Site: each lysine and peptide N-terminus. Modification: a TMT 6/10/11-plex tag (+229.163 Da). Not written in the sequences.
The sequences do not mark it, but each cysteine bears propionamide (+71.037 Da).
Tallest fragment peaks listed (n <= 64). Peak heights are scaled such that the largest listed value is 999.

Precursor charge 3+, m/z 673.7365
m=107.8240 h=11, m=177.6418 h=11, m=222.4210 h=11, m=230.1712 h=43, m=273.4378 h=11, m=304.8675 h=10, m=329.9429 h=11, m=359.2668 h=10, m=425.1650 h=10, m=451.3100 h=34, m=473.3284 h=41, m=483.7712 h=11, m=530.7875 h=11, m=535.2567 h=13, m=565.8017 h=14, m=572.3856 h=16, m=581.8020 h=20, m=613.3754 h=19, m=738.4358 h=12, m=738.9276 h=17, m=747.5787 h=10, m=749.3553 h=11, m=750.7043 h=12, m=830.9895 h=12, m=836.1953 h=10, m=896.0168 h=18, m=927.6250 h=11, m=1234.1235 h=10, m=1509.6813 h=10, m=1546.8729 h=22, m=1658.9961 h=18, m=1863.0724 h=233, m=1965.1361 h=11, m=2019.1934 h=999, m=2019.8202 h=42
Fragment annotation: 230.1712 = intact tag, 451.3100 = y4^2, 473.3284 = y2, 535.2567 = b2, 572.3856 = y6^2, 738.4358 = b8^2, 1546.8729 = b9, 1658.9961 = y10, 2019.1934 = parent
Putative peptide: MCLVEIEKAPK [0.90]
Mods: only the fixed ones; Chemical formula: C82[13C]12H162N17[15N]3O23S2; Matched intensity: 68%; Backbone bonds with an ion: 6 of 10; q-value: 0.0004; Protein: NADH-ubiquinone oxidoreductase 75 kDa subunit, mitochondrial (Ndufs1, Q91VD9); Location: 77-87; Species: Mus musculus; Measured neutral mass: 2018.188 Da

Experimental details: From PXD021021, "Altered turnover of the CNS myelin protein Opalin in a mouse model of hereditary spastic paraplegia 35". The sample under study is from Mus musculus. enzyme=trypsin. Mass spectrometer: LTQ Orbitrap Velos. These are deconvoluted peaks, so an ion of higher charge, the precursor included, can appear at its 1+ m/z.